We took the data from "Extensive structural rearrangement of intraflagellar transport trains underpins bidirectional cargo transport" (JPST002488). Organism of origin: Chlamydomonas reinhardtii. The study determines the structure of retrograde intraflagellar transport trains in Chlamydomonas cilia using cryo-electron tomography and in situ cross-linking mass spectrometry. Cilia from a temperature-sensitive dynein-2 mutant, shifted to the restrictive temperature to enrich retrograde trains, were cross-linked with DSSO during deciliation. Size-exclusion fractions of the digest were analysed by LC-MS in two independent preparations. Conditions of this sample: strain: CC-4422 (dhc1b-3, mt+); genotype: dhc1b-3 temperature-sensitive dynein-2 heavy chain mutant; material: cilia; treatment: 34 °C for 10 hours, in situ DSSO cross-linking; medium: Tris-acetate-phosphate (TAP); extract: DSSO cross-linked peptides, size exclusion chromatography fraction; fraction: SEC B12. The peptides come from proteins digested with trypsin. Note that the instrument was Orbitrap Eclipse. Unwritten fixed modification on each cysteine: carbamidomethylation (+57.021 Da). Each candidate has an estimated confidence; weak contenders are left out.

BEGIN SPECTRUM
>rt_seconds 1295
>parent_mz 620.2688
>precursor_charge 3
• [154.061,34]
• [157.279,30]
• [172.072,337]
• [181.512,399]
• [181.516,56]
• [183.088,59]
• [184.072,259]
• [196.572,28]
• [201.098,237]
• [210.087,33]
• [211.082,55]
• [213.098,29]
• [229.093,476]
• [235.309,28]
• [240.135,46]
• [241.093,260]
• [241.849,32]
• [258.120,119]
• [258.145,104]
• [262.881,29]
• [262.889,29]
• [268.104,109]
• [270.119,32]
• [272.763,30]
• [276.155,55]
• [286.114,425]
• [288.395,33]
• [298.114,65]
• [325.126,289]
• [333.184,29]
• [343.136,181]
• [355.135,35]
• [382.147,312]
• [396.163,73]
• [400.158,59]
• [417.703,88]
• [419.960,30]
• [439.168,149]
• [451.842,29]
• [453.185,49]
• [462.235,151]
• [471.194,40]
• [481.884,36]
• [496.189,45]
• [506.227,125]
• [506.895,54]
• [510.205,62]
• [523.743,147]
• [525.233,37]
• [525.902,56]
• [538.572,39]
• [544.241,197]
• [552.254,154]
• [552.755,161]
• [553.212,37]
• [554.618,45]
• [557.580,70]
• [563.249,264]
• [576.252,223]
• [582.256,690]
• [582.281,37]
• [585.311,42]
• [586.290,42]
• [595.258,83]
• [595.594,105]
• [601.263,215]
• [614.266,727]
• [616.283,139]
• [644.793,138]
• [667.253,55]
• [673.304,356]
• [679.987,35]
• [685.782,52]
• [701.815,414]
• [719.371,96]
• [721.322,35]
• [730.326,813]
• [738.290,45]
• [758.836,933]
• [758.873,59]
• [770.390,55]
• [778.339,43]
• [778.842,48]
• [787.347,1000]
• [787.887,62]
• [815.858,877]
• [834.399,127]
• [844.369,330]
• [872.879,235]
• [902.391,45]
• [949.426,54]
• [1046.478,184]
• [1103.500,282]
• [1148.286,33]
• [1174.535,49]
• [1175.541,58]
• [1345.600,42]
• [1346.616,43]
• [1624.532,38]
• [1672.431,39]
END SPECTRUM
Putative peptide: GGGGGGGGGGGGAGPDDKEWEK
Chance of being right: 0.99
Mods: none; Chemical formula: C75H111N25O31; Intensity explained: 77%; Bond coverage: 19 of 21; Protein match: Uncharacterized protein (CHLRE_01g003516v5, A0A2K3E4X7); Protein's organism: Chlamydomonas reinhardtii; Measured neutral mass: 1857.785 Da; Order taken from the database: K18-E19, E21-K22
Identified fragments: 276.155: y2 | 462.235: y3 | 719.371: y5 | 834.399: y6 | 417.703: y6 2+ | 949.426: y7 | 1046.478: y8 | 523.743: y8 2+ | 1103.500: y9 | 552.254: y9 2+ | 1174.535: y10 | 616.283: y11 2+ | 644.793: y12 2+ | 1345.600: y13 | 673.304: y13 2+ | 701.815: y14 2+ | 730.326: y15 2+ | 758.836: y16 2+ | 787.347: y17 2+ | 815.858: y18 2+ | 844.369: y19 2+ | 563.249: y19 3+ | 872.879: y20 2+ | 582.256: y20 3+ | 601.263: y21 3+ | 172.072: b3 | 229.093: b4 | 286.114: b5 | 343.136: b6 | 400.158: b7 | 258.145: y2-H2O | 721.322: y15-H2O 2+ | 778.339: y17-H2O 2+ | 154.061: b3-H2O | 211.082: b4-H2O | 268.104: b5-H2O | 325.126: b6-H2O | 382.147: b7-H2O | 439.168: b8-H2O | 496.189: b9-H2O | 553.212: b10-H2O | 667.253: b12-H2O | 738.290: b13-H2O | 201.098: a4 | 258.120: a5 | 614.266: p-H2O 3+ | 552.755: y9 2+ M+1 | 778.842: y17-H2O 2+ M+1 | 1175.541: y10 M+1